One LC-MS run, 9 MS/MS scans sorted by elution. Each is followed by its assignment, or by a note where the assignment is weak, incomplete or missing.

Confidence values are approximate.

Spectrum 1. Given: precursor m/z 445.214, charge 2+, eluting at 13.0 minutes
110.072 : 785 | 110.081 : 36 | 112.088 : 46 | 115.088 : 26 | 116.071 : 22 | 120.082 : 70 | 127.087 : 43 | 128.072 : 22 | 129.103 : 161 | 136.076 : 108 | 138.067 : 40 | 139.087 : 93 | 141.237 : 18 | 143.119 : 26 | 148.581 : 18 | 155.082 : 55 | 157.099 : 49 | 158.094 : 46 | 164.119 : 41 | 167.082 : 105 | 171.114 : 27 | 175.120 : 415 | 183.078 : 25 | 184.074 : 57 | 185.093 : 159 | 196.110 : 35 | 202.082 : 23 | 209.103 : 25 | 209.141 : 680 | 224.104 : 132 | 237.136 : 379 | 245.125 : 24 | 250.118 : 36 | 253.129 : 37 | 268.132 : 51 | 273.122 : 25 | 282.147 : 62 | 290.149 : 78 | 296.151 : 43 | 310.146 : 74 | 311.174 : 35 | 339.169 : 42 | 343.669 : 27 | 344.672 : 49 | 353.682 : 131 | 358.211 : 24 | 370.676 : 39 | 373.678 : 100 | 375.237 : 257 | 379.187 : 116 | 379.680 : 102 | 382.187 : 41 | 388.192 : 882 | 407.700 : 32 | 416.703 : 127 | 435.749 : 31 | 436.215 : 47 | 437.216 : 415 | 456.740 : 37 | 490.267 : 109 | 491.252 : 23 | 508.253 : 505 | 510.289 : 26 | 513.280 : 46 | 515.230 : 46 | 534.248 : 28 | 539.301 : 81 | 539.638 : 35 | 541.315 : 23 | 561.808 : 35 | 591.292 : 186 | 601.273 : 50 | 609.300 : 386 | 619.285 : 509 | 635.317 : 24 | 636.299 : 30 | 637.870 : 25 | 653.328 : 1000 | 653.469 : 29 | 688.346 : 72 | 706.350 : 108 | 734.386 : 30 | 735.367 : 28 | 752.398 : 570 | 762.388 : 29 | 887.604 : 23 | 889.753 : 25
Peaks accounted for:
imm. R-NH3 112.088
imm. F 120.082
y1-NH3+ 158.094
y1+ 175.120
b3+ 184.074
int(GS(-18.01)P) 224.104
int(S(-18.01)PT-H2O) 250.118
int(S(-18.01)PT) 268.132
y2-NH3+ 273.122
y2+ 290.149
y5-H2O++ 296.151
int(S(-18.01)PTA) 339.169
y6-H2O++ 344.672
y6++ 353.682
y7-H2O++ 379.187
y7-NH3++ 379.680
y7++ 388.192
y8-H2O++ 407.700
y8++ 416.703
y3+ 437.216
y4+ 508.253
y5-H2O+ 591.292
y5+ 609.300
y6-H2O+ 688.346
y6+ 706.350
Match: GGS(-18.01)PTAFDR
Probability: 0.85
Chemical formula: C38H56N12O13
From protein: ATP-dependent 6-phosphofructokinase (pfkA, A0A1M6DFJ2)

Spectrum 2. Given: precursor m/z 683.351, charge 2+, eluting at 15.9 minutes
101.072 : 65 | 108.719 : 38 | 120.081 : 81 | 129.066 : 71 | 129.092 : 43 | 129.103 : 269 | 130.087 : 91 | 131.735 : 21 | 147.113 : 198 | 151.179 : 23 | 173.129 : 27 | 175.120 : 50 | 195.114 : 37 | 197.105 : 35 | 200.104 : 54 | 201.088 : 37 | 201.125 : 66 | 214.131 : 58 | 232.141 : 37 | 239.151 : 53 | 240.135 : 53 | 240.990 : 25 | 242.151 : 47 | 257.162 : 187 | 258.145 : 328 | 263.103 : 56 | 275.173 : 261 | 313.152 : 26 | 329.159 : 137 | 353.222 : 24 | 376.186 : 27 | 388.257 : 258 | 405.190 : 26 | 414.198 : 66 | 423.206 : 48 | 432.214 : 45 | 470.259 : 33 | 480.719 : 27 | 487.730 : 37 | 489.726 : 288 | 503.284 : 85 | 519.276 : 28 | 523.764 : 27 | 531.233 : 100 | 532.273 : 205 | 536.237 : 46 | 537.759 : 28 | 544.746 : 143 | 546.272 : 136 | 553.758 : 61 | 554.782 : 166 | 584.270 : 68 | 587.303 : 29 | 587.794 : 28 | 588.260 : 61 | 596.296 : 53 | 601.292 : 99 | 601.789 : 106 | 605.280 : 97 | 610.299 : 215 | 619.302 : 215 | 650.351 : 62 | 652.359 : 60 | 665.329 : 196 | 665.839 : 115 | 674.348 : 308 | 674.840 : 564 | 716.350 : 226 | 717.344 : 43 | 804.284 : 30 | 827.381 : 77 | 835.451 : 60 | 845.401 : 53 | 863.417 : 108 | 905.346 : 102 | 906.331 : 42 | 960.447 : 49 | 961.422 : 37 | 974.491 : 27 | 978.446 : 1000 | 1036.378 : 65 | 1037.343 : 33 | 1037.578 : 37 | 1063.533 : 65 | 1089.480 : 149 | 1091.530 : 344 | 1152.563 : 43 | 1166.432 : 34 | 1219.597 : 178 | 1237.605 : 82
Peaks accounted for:
imm. Q 101.072
imm. F 120.081
y1-H2O+ 129.103
y1-NH3+ 130.087
y1+ 147.113
b2-NH3+ 197.105
b2+ 214.131
int(IQ) 242.151
y2-H2O+ 257.162
y2-NH3+ 258.145
int(FD) 263.103
y2+ 275.173
b3+ 329.159
int(FDI) 376.186
y3+ 388.257
b7-H2O++ 423.206
b7++ 432.214
b8-H2O++ 480.719
b8++ 489.726
y4+ 503.284
y8++ 519.276
b4+ 531.233
b9-NH3++ 537.759
b9++ 546.272
b5+ 588.260
b10-H2O++ 601.292
b10-NH3++ 601.789
b10++ 610.299
y5+ 650.351
precursor-H2O++ 674.348
precursor-NH3++ 674.840
b6+ 716.350
b7-H2O+ 845.401
b7+ 863.417
b8-NH3+ 961.422
b8+ 978.446
a9+ 1063.533
b9+ 1091.530
y9+ 1152.563
b10+ 1219.597
Match: GRDW(+15.99)GKFDIQK
Probability: 0.90
Chemical formula: C61H92N18O18
From protein: Dissimilatory-type sulfite reductase subunit alpha (dsrA, A0A6N7IRH1)

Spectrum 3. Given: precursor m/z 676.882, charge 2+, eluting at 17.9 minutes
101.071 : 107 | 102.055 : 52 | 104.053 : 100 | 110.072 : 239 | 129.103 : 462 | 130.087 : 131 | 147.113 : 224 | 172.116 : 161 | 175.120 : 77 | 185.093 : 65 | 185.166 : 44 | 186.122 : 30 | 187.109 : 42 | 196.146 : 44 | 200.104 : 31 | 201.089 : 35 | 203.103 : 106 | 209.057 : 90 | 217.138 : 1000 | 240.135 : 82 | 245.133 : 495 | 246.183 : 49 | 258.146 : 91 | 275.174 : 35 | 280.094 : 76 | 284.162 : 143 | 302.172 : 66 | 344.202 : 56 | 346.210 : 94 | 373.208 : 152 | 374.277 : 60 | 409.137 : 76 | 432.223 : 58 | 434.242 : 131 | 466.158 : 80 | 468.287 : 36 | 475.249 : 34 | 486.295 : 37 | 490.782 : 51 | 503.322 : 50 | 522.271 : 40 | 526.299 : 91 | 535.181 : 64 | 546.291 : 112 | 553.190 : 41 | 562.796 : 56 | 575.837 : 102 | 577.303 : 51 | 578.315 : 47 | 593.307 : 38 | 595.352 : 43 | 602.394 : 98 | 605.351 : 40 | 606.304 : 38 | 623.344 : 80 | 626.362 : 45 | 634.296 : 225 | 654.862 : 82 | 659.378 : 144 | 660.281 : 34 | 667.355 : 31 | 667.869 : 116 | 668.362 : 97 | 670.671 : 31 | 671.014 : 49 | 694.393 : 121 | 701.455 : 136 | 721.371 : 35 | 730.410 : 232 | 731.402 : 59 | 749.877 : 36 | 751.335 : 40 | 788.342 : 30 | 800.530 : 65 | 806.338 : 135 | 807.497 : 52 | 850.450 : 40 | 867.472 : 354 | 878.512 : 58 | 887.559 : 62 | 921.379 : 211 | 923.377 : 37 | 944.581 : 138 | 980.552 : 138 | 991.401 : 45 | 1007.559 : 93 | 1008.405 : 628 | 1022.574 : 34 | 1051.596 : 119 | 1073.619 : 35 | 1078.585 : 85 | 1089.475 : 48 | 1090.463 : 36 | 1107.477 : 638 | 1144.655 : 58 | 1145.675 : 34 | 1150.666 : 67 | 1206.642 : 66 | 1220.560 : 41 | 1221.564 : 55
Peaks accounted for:
imm. Q 101.071
imm. E 102.055
imm. H 110.072
y1-H2O+ 129.103
y1-NH3+ 130.087
y1+ 147.113
b2-H2O+ 185.093
b2+ 203.103
y2-NH3+ 258.146
y2+ 275.174
b3-H2O+ 284.162
b3+ 302.172
y3+ 346.210
b4+ 373.208
y8++ 434.242
b5-H2O+ 468.287
y4+ 475.249
b5+ 486.295
y9++ 490.782
y10++ 526.299
y5+ 546.291
y11++ 575.837
b6-H2O+ 605.351
b6+ 623.344
y12++ 626.362
y6+ 659.378
precursor-H2O++ 667.869
precursor-NH3++ 668.362
b7+ 694.393
y7+ 730.410
y8-NH3+ 850.450
y8+ 867.472
b9+ 878.512
y9+ 980.552
b10+ 1007.559
y10+ 1051.596
b11+ 1078.585
y11+ 1150.666
b12+ 1206.642
Match: TTVALHAIAEAQK
Probability: 0.75

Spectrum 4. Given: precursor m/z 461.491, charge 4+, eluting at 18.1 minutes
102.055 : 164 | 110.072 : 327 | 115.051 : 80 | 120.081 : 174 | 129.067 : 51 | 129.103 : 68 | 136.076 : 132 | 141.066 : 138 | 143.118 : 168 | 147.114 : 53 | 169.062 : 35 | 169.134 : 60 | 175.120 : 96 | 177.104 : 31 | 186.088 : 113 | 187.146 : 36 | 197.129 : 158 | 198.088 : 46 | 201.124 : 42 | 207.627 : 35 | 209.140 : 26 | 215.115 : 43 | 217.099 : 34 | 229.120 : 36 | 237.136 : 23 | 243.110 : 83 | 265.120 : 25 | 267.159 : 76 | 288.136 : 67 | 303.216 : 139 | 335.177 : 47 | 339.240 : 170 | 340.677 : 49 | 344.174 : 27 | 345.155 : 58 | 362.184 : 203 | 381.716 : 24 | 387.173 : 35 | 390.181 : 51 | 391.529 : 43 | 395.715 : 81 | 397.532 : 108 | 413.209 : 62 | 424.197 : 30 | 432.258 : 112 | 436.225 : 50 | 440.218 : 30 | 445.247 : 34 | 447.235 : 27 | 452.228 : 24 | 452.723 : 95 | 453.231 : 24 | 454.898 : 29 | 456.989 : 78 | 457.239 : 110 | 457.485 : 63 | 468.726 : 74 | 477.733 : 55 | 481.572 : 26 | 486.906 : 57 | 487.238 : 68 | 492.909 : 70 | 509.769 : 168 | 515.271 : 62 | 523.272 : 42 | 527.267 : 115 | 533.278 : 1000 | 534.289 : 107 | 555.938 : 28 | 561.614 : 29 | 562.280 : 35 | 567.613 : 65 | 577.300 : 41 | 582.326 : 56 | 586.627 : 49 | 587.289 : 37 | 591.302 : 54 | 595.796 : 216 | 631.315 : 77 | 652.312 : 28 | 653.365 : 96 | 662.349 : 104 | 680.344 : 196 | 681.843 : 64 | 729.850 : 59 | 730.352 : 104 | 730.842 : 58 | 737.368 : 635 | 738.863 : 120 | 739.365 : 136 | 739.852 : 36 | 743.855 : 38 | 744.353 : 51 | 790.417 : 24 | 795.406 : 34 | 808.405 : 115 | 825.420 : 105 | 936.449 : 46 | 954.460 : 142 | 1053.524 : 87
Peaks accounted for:
imm. E 102.055
imm. H 110.072
imm. Y 136.076
a2+ 143.118
y1+ 175.120
y3-H2O++ 207.627
y4++ 267.159
y2+ 303.216
b8++ 395.715
y9+++ 397.532
y6++ 413.209
int(NTAH) 424.197
y3+ 432.258
b9++ 445.247
y15++++ 447.235
y11+++ 454.898
precursor-H2O++++ 456.989
precursor-NH3++++ 457.239
y7-H2O++ 468.726
y7++ 477.733
y12+++ 492.909
b10++ 509.769
y8++ 527.267
b6+ 582.326
y9-NH3++ 587.289
b11++ 591.302
y9++ 595.796
y10++ 631.315
b7+ 653.365
y5+ 662.349
y11++ 681.843
y12-H2O++ 729.850
y12-NH3++ 730.352
y12++ 738.863
y12++ iso1 739.365
b8+ 790.417
y13++ 795.406
y6+ 825.420
y7-H2O+ 936.449
y7+ 954.460
y8+ 1053.524
Match: GIT(-18.01)INTAHVEYETEKR
Probability: 0.85
Chemical formula: C80H127N23O27
From protein: Elongation factor Tu (tuf, A0A1M6M036)

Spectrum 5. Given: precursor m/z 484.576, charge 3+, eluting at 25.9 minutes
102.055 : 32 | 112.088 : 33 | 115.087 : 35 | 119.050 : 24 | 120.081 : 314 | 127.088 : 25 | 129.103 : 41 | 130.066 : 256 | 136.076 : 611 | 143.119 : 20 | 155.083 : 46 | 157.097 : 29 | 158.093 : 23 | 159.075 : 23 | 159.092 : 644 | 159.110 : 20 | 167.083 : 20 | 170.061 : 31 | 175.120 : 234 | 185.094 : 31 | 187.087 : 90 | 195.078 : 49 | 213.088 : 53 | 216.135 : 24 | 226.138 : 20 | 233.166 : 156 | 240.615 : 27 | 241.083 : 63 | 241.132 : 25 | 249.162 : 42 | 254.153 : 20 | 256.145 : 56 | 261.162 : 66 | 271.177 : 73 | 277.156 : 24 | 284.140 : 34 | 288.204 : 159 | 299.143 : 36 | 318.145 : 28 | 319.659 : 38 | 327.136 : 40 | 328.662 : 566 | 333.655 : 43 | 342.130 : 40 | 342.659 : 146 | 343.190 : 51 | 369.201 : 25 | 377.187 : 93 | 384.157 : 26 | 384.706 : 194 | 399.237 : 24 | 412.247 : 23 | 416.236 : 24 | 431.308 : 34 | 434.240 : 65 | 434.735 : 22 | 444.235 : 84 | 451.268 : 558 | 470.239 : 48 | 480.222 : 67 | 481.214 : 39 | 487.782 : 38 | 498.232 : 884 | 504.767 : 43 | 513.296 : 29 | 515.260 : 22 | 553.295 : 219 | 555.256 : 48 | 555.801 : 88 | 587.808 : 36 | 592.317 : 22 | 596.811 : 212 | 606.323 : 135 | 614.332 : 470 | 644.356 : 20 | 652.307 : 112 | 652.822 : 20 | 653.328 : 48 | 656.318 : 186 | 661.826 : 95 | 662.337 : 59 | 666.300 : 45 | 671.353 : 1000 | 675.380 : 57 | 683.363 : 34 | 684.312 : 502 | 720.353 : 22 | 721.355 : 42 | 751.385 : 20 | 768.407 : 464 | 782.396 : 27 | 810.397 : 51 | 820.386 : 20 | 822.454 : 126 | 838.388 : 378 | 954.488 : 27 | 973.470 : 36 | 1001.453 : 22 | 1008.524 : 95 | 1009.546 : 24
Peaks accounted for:
a1+ 102.055
imm. R-NH3 112.088
int(PG-CO) 127.088
imm. Y 136.076
int(PG) 155.083
y1-NH3+ 158.093
imm. W 159.092
y1+ 175.120
a2+ 213.088
y3++ 226.138
b4-H2O++ 240.615
b2+ 241.083
int(YI-CO) 249.162
int(WP-CO) 256.145
y2-NH3+ 271.177
int(YI) 277.156
int(WP) 284.140
y2+ 288.204
int(YY-CO) 299.143
int(PGY) 318.145
int(YY) 327.136
b5-H2O++ 333.655
b3+ 342.130
b5++ 342.659
int(RW) 343.190
int(GYY) 384.157
y6++ 384.706
y3-NH3+ 434.240
int(TRW) 444.235
y3+ 451.268
a4+ 470.239
b4-H2O+ 480.222
b4+ 498.232
y8++ 555.801
y9++ 606.323
y4+ 614.332
y10-NH3++ 653.328
a5+ 656.318
b5-H2O+ 666.300
y5+ 671.353
b5+ 684.312
y6-NH3+ 751.385
y6+ 768.407
a7+ 810.397
b7+ 838.388
y7+ 954.488
b8+ 1001.453
Match: EE(-18.01)TRWPGYYIR
Probability: 0.60
Also possible: E(-18.01)ETRWPGYYIR (confidence 0.25)

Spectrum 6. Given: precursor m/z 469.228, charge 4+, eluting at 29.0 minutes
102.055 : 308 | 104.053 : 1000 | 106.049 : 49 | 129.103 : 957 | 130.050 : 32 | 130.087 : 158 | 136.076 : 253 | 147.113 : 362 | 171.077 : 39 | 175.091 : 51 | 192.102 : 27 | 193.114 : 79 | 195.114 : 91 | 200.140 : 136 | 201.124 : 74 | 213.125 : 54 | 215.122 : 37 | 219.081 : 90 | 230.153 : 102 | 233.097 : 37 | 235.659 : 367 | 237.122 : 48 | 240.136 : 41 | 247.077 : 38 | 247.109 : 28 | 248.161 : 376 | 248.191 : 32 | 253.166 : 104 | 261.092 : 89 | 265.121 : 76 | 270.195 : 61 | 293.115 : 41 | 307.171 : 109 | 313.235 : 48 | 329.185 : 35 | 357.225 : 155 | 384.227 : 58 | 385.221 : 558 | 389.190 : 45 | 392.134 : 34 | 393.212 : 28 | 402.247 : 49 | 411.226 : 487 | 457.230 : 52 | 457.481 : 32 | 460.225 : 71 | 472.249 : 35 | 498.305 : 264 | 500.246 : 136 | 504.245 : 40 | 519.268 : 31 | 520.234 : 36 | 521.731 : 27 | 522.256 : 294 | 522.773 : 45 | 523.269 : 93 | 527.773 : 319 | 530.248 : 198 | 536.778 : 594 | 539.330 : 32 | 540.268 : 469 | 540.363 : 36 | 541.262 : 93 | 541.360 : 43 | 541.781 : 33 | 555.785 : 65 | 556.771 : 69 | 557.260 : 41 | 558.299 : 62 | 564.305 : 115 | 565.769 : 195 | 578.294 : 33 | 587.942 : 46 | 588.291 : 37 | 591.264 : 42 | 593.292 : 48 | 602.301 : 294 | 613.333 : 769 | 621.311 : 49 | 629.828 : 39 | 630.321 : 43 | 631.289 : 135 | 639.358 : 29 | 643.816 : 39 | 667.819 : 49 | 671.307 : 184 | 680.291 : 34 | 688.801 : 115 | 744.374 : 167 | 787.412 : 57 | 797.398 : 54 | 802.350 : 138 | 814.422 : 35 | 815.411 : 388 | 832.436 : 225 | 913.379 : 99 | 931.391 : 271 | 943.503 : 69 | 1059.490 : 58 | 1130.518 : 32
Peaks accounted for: no assignments
Match: unidentified

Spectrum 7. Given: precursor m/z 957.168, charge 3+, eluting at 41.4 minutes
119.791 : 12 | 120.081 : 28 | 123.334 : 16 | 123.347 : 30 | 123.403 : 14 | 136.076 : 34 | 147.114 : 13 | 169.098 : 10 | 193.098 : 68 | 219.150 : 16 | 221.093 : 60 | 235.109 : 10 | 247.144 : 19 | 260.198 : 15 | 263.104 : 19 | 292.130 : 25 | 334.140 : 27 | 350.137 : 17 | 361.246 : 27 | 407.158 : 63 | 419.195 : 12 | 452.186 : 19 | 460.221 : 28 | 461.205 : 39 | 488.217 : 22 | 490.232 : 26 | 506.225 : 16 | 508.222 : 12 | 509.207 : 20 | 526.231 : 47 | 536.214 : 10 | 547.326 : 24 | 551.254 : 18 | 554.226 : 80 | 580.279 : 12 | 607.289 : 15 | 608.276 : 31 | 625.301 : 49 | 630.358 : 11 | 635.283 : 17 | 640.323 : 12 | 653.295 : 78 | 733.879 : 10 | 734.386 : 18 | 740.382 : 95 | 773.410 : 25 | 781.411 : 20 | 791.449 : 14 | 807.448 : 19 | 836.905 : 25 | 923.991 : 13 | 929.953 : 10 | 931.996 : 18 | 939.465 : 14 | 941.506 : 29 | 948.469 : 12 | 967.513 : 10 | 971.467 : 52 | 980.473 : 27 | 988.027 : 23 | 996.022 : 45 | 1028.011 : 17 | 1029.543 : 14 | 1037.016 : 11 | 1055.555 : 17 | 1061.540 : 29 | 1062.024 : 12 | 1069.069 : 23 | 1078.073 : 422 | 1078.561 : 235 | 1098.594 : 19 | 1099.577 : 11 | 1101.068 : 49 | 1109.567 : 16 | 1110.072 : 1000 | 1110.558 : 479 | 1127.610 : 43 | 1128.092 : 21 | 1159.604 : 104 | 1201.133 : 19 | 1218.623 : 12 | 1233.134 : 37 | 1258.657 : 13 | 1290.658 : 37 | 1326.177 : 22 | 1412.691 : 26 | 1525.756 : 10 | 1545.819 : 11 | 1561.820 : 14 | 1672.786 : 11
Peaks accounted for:
imm. F 120.081
imm. Y 136.076
y1+ 147.114
a2+ 193.098
b2+ 221.093
y2+ 260.198
b3+ 292.130
y3+ 361.246
b4+ 407.158
a5+ 526.231
b5-H2O+ 536.214
y4+ 547.326
b5+ 554.226
y13++ 781.411
y6+ 807.448
y16++ 931.996
y17++ 967.513
y18++ 996.022
b21-H2O++ 1078.561
y13+ 1561.820
Match: GYADFIPLGASTIPLRGSEDIM(+15.99)WTIK with an M+2 precursor
Probability: 0.95
Chemical formula: C131H203N31O39S
From protein: Adenylyl-sulfate reductase subunit beta (aprB, A0A6N7ISW7)

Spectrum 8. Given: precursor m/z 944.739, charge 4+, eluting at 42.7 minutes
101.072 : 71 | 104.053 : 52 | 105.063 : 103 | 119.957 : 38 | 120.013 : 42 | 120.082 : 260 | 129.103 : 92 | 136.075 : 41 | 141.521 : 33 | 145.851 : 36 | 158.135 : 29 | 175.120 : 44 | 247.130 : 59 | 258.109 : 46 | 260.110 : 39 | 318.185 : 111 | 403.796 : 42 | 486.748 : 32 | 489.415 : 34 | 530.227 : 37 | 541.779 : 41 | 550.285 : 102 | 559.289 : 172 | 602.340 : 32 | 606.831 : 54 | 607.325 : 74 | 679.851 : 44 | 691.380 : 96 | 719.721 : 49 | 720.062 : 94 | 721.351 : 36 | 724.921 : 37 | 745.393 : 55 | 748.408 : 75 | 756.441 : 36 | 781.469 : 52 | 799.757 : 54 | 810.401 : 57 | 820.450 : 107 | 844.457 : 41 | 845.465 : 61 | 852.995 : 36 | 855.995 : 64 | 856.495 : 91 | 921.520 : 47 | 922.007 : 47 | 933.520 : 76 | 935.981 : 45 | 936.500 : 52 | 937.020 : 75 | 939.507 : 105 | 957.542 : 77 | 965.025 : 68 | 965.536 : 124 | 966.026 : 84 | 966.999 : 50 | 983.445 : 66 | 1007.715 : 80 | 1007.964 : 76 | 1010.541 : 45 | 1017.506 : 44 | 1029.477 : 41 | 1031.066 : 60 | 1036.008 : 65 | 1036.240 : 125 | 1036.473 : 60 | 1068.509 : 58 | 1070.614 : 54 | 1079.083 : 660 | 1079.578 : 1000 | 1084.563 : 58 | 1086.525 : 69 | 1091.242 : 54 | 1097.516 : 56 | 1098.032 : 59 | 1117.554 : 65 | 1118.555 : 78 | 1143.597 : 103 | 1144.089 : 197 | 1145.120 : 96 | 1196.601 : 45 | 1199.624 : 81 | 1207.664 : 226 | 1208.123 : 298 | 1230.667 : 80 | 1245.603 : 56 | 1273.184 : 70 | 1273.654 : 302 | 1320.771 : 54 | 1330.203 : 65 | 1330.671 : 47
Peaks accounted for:
imm. Q 101.072
imm. M 104.053
imm. F 120.082
y1+ 175.120
int(QE) 258.109
int(MQ) 260.110
b12-H2O++ 550.285
b12++ 559.289
b6-H2O+ 602.340
b13-H2O++ 606.831
b13-NH3++ 607.325
b7+ 691.380
y19+++ 720.062
b15++ 745.393
b8+ 748.408
y13++ 756.441
b9+ 845.465
y15++ 856.495
y16++ 922.007
y17++ 965.536
b21++ 1068.509
y19++ 1079.578
y30+++ 1086.525
b12+ 1117.554
b12+ iso1 1118.555
y20++ 1144.089
y21-NH3++ 1199.624
y21++ 1208.123
b13+ 1230.667
y22++ 1273.654
y23++ 1330.203
Match: KAFTATAGPGNTLMQEPMSMAEAMRLPTVVVIQQ(+0.98)R
Probability: 0.40
Also possible: KAFTATAGPGNTLMQEPMSMAEAMRLPTVVVIQ(+0.98)QR (confidence 0.35)

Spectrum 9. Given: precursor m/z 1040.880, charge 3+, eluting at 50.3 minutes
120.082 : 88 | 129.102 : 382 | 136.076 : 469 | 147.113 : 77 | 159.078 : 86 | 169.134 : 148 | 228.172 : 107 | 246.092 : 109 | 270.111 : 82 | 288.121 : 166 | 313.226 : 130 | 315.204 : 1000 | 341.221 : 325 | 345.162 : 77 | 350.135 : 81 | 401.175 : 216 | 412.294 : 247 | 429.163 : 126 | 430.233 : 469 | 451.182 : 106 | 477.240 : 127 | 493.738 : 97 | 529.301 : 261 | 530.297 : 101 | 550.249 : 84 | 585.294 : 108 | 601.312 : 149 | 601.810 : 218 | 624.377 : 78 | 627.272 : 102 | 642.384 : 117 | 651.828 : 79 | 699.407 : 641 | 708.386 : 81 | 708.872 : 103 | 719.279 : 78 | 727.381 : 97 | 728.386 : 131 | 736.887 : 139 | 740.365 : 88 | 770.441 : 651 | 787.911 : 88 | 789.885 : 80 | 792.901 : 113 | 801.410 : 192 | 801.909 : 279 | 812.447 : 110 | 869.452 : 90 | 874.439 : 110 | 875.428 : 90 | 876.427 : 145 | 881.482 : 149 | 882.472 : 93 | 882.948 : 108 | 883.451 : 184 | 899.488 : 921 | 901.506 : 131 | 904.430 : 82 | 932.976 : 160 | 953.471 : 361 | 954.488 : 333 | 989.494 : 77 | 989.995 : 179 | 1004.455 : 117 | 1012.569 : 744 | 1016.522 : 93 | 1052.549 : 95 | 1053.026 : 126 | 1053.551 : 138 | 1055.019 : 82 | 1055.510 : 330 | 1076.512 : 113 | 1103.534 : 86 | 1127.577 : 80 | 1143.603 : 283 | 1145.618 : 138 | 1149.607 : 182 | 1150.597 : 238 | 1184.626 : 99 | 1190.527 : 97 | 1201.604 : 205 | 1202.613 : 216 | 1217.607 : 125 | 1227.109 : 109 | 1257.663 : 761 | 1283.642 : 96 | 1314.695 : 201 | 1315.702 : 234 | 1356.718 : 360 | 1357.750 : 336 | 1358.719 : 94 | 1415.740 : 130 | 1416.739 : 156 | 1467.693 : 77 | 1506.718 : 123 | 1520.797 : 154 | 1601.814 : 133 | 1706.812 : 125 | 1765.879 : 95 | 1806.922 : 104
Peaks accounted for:
imm. F 120.082
y1-H2O+ 129.102
imm. Y 136.076
y1+ 147.113
int(TG) 159.078
b2+ 228.172
int(NM) 246.092
int(TGE) 288.121
b3+ 315.204
int(AGIV) 341.221
int(VNM) 345.162
int(GEY) 350.135
y4+ 430.233
int(TGEY) 451.182
y5+ 529.301
b12++ 601.312
b12++ iso1 601.810
y6-H2O+ 624.377
y6+ 642.384
y7+ 699.407
b14++ 708.386
b15-NH3++ 728.386
b15++ 736.887
y8+ 770.441
b16-NH3++ 792.901
b16++ 801.410
b16++ iso1 801.909
b8+ 812.447
b17-NH3++ 874.439
y9-H2O+ 881.482
y9-NH3+ 882.472
b17++ 882.948
b17++ iso1 883.451
y9+ 899.488
b19++ 989.494
b19++ iso1 989.995
y10+ 1012.569
b10+ 1016.522
y20++ 1053.026
b20++ 1055.019
y11+ 1143.603
b12+ 1201.604
b23-H2O++ 1202.613
y12+ 1257.663
b13+ 1314.695
b13+ iso1 1315.702
y13+ 1356.718
b14+ 1415.740
b14+ iso1 1416.739
b16+ 1601.814
y17+ 1806.922
Match: VKSLP(+15.99)DGVGFNALTGEYVNMIEAGIVDPAK
Probability: 0.35

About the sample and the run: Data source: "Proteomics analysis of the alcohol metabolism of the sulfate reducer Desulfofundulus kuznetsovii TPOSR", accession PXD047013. Species: Desulfofundulus sp. TPOSR. Conditions of this sample: strain: TPOSR (DSM 110707); genome: GCF_011393055.1; material: cells; treatment: lactate (20 mM) as electron donor; time: mid-exponential phase. Digestion enzyme: trypsin. Fragmentation: HCD; instrument: Orbitrap Exploris 480.